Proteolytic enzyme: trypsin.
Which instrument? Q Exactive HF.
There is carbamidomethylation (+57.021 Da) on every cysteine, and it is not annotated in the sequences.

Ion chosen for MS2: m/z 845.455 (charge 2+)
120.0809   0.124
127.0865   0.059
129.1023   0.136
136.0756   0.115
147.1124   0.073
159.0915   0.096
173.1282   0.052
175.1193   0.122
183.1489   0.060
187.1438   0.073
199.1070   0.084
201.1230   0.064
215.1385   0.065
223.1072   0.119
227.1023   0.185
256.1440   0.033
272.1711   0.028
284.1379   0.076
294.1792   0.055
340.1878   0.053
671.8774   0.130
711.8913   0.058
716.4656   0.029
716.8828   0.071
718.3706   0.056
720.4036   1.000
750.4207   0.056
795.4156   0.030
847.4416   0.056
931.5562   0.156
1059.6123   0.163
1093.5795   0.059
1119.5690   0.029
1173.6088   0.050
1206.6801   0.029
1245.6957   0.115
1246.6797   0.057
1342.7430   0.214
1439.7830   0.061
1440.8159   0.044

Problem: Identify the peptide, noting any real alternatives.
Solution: SYPPWQNTILTTLR, very strong, 99%

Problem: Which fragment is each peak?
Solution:
136.08 → immonium Y
159.09 → immonium W
175.12 → y1
187.14 → int. TI-CO
215.14 → int. TI
223.11 → a2
256.14 → int. PW-CO
284.14 → int. PW
671.88 → y11++
711.89 → y12-NH3++
716.47 → y6
720.40 → y12++
931.56 → y8
1059.61 → y9
1245.70 → y10
1342.74 → y11